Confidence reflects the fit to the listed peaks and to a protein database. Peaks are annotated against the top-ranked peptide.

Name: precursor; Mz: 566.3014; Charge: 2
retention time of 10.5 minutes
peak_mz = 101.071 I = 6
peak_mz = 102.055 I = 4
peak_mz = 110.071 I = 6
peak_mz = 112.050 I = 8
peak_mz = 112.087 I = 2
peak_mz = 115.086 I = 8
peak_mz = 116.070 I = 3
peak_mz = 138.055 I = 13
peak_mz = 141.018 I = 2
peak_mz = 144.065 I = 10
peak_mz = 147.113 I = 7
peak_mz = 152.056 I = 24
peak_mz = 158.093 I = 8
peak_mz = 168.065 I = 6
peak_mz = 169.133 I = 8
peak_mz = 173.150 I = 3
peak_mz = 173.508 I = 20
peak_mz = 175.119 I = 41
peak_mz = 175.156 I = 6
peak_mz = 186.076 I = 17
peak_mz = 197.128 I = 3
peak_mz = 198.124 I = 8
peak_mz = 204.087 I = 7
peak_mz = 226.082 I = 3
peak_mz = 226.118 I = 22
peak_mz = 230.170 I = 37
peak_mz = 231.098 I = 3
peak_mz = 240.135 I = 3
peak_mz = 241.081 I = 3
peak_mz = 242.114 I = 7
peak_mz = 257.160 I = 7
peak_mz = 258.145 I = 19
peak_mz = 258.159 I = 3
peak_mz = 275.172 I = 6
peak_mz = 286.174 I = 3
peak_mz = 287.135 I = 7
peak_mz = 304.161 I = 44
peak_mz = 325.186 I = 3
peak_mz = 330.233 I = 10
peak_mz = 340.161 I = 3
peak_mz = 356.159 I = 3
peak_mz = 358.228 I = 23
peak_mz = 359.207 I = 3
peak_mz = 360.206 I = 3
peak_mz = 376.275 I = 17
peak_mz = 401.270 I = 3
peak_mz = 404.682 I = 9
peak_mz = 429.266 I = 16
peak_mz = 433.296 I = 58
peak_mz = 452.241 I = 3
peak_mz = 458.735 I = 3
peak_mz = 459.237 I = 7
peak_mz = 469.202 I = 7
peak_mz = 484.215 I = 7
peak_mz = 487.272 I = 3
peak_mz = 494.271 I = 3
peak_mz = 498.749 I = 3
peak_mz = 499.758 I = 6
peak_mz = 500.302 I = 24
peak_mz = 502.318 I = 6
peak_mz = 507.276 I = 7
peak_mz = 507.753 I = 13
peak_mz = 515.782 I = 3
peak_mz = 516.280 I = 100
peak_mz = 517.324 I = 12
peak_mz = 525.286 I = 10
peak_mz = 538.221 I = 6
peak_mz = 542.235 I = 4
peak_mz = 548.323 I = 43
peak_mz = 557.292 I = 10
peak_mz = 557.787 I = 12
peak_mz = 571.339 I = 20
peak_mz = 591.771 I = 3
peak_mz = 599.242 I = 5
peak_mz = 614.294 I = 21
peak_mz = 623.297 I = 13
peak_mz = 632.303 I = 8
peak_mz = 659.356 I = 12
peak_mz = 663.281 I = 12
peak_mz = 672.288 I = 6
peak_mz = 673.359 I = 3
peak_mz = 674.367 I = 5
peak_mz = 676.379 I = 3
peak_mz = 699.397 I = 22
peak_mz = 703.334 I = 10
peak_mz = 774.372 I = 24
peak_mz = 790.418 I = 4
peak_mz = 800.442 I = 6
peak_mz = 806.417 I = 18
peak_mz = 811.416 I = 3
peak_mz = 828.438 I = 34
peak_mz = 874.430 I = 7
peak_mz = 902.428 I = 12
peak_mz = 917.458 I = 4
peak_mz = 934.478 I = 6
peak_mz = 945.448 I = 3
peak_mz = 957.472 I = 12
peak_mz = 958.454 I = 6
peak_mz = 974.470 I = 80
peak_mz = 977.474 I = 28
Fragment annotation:
175.12,y1
304.16,y2
632.30,y5
703.33,y6
774.37,y7
358.23,b1
429.27,b2
500.30,b3
571.34,b4
699.40,b5
828.44,b6
158.09,y1-NH3
287.14,y2-NH3
614.29,y5-H2O
811.42,b6-NH3
330.23,a1
401.27,a2
800.44,a6
557.29,prec-H2O 2+
557.79,prec-NH3 2+
101.07,imm. Q
102.06,imm. E
112.09,imm. R-NH3
230.17,whole tag
Candidate: (+229.16)-QAAAQEER
Certainty: high
Alternatives: nothing close
Chemical formula: C43[13C]4H79N14[15N]O17
Precursor mass error: -0.0 ppm
Share of listed intensity explained: 32%
Cleavages seen: 7 of 7
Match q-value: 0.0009
Order taken from the database: none

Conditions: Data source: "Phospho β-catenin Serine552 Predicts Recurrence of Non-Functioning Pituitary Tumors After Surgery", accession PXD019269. The sample material stems from Homo sapiens. Phosphoproteomic comparison of non-functioning pituitary neuroendocrine tumours grouped as non-invasive/non-recurrent, invasive and recurrent, aiming to find phosphorylation markers of recurrence after surgery. Tumour lysates were pooled per subgroup, TMT 4-plex labelled, combined, fractionated into 12 fractions and each fraction run in duplicate. Digestion of the proteins employed trypsin. Setup: LTQ Orbitrap, HCD.